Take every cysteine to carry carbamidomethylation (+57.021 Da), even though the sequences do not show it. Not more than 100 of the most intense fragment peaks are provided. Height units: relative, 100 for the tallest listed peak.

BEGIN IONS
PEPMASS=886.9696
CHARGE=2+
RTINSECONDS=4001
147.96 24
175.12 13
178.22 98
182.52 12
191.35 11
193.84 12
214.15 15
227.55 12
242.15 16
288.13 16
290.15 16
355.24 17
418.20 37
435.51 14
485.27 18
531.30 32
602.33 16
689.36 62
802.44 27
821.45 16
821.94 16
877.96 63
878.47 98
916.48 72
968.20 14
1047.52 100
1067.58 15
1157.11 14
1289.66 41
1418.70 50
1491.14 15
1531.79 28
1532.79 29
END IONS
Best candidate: QLIEK(+114.04)MNLSAIQDR (0.99)
Chemical formula: C74H129N23O25S
Calculated mass: 1771.9251 Da
Mass error: -0.2 ppm
Bonds covered: 12 of 13
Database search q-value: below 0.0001
Protein match: ADP-ribosylation factor-like protein 8B (ARL8B, Q9NVJ2)
Observed mass: 1771.925 Da
Residues whose order the peaks leave open: Q1-L2
Explained peaks: 175.12 is y1, 214.15 is a2, 242.15 is b2, 290.15 is y2, 355.24 is b3, 418.20 is y3, 485.27 is internal IEK(+114.04), 531.30 is y4, 602.33 is y5, 689.36 is y6, 802.44 is y7, 877.96 is p-H2O^2, 878.47 is p-NH3^2, 916.48 is y8, 1047.52 is y9, 1289.66 is y10, 1418.70 is y11, 1531.79 is y12, 1532.79 is y12 M+1

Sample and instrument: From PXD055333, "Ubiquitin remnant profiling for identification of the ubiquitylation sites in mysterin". Sample origin: Homo sapiens. Enzyme: trypsin. Acquisition: HCD on Orbitrap Fusion Lumos.